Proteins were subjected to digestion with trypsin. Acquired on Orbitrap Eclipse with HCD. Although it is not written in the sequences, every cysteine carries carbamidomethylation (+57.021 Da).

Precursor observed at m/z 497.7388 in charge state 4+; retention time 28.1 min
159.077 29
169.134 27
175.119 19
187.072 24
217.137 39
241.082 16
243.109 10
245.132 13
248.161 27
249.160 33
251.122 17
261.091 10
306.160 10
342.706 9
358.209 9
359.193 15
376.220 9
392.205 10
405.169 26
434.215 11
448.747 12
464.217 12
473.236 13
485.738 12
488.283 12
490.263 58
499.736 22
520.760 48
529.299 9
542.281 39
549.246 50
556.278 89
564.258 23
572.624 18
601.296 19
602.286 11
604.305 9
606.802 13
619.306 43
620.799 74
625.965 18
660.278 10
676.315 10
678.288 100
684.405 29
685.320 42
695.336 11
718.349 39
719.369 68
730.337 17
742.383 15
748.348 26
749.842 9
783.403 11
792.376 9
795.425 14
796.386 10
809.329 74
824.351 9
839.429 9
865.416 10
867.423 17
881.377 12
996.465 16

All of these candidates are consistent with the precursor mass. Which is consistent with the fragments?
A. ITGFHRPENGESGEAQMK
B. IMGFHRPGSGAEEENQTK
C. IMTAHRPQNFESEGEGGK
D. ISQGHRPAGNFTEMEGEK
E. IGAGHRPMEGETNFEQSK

Answer: B
Matched fragment ions of the b and y series: 1 for A, 13 for B, 1 for C, 0 for D and 0 for E.

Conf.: very high
Peak labels: 556.278 (b11²⁺) | 620.799 (b12²⁺) | 490.263 (y4) | 520.760 (b10²⁺) | 619.306 (y5) | 685.320 (b13²⁺) | 217.137 (a2) | 248.161 (y2) | 748.348 (y6) | 601.296 (y5-H2O) | 730.337 (y6-H2O) | 359.193 (y3-NH3) | 742.383 (b6) | 473.236 (y4-NH3) | 245.132 (b2) | 676.315 (b13-H2O²⁺) | 376.220 (y3) | 749.842 (b14²⁺) | 358.209 (y3-H2O) | 839.429 (b7)